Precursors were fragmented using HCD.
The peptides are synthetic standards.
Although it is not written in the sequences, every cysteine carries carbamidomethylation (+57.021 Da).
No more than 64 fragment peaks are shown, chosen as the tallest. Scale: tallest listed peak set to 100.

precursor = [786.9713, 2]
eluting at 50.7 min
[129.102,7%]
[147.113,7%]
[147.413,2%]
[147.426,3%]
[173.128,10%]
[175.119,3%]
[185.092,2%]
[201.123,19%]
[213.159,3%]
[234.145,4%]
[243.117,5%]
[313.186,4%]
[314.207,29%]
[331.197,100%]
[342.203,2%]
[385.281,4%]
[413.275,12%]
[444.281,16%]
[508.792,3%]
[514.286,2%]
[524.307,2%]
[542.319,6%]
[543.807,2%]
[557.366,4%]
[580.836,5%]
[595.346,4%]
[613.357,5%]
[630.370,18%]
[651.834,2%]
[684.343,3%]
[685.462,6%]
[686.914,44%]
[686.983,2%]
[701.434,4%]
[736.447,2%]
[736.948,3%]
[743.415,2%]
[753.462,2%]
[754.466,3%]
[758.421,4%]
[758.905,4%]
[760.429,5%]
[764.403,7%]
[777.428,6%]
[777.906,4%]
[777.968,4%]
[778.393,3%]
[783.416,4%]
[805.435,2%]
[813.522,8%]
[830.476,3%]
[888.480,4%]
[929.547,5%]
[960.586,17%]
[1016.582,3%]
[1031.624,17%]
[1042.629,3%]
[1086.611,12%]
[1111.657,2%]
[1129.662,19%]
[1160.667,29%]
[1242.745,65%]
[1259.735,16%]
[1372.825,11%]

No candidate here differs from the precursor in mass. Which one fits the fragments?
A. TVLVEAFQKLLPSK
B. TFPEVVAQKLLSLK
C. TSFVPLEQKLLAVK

TVLVEAFQKLLPSK, labeled A. Matched fragment ions of the b and y series: 27 for A, 2 for B and 2 for C.

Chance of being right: 99%
Labelled peaks:
129.10 y1-H2O
147.11 y1
173.13 a2
185.09 int(PS)
201.12 b2
213.16 int(VL)
234.15 y2
313.19 y3-H2O
314.21 b3
331.20 y3
342.20 int(LVE)
385.28 a4
413.28 b4
444.28 y4
508.79 b9²⁺
524.31 b5-H2O
542.32 b5
557.37 y5
580.84 y10²⁺
595.35 b6-H2O
613.36 b6
630.37 y11²⁺
685.46 y6
686.91 y12²⁺
736.45 y13²⁺
736.95 y13²⁺ iso1
760.43 b7
777.97 p-H2O²⁺
813.52 y7
888.48 b8
960.59 y8
1016.58 b9
1031.62 y9
1111.66 b10-H2O
1129.66 b10
1160.67 y10
1242.75 b11
1259.74 y11
1372.83 y12